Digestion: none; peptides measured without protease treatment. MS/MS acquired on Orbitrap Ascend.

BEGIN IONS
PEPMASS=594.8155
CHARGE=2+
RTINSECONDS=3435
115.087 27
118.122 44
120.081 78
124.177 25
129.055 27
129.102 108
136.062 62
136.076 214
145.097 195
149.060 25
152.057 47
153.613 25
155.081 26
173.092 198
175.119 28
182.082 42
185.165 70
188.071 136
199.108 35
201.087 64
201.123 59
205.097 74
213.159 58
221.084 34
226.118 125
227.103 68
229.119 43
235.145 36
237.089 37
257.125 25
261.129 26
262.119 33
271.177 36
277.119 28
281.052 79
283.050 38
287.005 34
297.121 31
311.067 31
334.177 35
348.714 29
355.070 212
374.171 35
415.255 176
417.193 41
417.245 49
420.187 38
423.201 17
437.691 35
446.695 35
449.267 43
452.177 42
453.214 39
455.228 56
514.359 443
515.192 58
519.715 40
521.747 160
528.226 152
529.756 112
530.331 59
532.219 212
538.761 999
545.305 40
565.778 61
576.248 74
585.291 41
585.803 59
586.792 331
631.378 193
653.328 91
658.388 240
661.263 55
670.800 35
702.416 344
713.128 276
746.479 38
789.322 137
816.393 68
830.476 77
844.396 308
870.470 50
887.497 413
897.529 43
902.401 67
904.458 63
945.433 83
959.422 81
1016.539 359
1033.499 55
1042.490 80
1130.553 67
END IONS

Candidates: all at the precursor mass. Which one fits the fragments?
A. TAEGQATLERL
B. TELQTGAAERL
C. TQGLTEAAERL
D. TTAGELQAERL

A fits best. The b and y ion matches total 8 for A, 1 for B, 1 for C and 1 for D.

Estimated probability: 0.99
Marked peaks: 145.10 is a2, 155.08 is b2-H2O, 173.09 is b2, 257.13 is internal GQA, 271.18 is y2-NH3, 417.25 is y3, 530.33 is y4, 631.38 is y5, 702.42 is y6, 830.48 is y7, 870.47 is y8-NH3, 887.50 is y8, 1016.54 is y9
Likely also present: REMDTARTPL (2+), giving 417.19 is b3, 532.22 is b4, 658.39 is y6, 904.46 is y8, 1033.50 is y9